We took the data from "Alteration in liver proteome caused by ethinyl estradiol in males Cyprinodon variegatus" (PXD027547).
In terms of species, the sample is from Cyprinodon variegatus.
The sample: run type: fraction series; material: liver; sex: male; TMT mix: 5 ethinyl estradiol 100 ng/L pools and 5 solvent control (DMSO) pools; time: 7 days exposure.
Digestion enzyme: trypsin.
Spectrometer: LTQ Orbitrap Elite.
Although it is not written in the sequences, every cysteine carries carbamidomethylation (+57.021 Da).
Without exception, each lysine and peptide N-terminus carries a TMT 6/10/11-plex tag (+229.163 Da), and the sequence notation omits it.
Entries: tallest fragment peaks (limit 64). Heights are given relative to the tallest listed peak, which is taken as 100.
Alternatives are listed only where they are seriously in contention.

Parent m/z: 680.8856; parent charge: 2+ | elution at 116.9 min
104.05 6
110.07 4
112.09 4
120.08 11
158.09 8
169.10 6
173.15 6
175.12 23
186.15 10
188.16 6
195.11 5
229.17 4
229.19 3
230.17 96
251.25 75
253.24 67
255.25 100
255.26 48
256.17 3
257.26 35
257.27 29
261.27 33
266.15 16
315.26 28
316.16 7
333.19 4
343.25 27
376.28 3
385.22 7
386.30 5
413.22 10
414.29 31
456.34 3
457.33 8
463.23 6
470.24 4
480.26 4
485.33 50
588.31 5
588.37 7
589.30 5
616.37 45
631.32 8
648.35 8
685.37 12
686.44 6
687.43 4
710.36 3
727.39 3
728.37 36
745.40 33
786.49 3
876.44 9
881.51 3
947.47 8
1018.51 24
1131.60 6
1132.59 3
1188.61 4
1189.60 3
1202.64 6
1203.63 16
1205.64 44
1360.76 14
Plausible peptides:
* LAAMPPAFGTR (0.99)
Molecular formula: C59[13C]4H102N15[15N]O15S; Share of listed intensity explained: 49%; Bond coverage: 8 of 10
Peaks accounted for: 230.17 (whole tag) | 485.33 (b3+) | 616.37 (b4+) | 728.37 (y7-NH3+) | 745.40 (y7+) | 414.29 (b2+) | 315.26 (a1+) | 343.25 (b1+) | 1018.51 (y10+) | 175.12 (y1+) | 266.15 (int. PPA) | 1360.76 (precursor+) | 120.08 (immonium F) | 413.22 (int. PPAF) | 876.44 (y8+) | 947.47 (y9+) | 457.33 (a3+) | 631.32 (y6-NH3+) | 158.09 (y1-NH3+) | 648.35 (y6+) | 588.37 (a4+) | 316.16 (y3-NH3+) | 463.23 (y4-NH3+) | 104.05 (immonium M) | 386.30 (a2+) | 112.09 (immonium R-NH3) | 480.26 (y4+) | 333.19 (y3+) | 470.24 (int. PPAFG) | 881.51 (b7+) | 727.39 (y7-H2O+)